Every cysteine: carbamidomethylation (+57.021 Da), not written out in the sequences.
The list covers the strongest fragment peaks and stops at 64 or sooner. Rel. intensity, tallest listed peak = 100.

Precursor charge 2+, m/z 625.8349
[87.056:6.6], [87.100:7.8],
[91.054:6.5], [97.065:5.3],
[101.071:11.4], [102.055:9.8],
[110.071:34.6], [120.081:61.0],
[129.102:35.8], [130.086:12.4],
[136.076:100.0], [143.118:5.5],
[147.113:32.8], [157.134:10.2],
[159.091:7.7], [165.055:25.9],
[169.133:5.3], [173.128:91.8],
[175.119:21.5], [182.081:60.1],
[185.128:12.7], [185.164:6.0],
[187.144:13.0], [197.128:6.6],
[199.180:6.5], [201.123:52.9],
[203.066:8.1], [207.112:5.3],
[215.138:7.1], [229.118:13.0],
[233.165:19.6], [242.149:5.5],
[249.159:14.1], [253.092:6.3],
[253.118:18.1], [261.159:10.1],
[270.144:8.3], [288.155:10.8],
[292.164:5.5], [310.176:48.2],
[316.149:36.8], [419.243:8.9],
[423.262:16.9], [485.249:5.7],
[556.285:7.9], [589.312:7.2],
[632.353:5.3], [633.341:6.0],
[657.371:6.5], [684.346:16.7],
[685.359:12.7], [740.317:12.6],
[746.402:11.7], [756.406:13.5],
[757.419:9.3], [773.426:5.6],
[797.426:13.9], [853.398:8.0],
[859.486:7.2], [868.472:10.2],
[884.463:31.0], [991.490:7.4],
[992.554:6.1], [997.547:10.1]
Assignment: DIYLNNVIMR (more likely than not, 75%)
Peak annotations:
imm N 87.056
imm Y 136.076
y1 175.119
a2 201.123
b2 229.118
y3 419.243
y5 632.353
y6 746.402
y7 859.486

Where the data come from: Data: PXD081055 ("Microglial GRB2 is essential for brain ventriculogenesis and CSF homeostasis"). The sample analysed here came from Mus musculus. Sample details: material: whole brain; genotype: wild type (Grb2 fl/fl control). For digestion, trypsin was used. Precursors were fragmented using HCD; instrument: Q Exactive Plus.